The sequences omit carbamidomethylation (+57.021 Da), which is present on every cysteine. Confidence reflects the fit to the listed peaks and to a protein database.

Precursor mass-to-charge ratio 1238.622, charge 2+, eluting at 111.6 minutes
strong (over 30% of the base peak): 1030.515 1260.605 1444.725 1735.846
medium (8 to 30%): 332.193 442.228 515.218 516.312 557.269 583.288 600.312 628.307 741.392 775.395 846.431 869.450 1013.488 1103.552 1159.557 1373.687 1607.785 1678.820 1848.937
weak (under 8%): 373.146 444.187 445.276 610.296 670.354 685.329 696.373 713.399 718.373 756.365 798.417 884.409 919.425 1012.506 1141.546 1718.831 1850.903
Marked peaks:
332.193	y3
442.228	b5
444.187	int(AGEW)
445.276	y4
516.312	y5
600.312	a6
610.296	b6-H2O
628.307	b6
713.399	a7
718.373	y7
741.392	b7
775.395	y8
798.417	b8
846.431	y9
869.450	b9
1012.506	y11-H2O
1013.488	y11-NH3
1030.515	y11
1103.552	b11
1141.546	y12-H2O
1159.557	y12
1260.605	y13
1373.687	y14
1444.725	y15
1607.785	y16
1678.820	y17
1718.831	y18-NH3
1735.846	y18
1848.937	y19
Proposed sequence: LAAGEWIGAYALTEPSAGSDALNAK
ID confidence: 99%
Mods: none
Formula: C110H170N28O37
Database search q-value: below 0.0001
Measured neutral mass: 2475.229 Da

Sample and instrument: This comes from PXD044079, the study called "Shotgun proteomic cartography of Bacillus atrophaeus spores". Origin (species): Bacillus atrophaeus ATCC 9372. Sample details: strain: ATCC 9372; material: spores; extract: SDS-PAGE single band, trypsin digest. Protein cleavage by trypsin. The instrument was Q Exactive HF.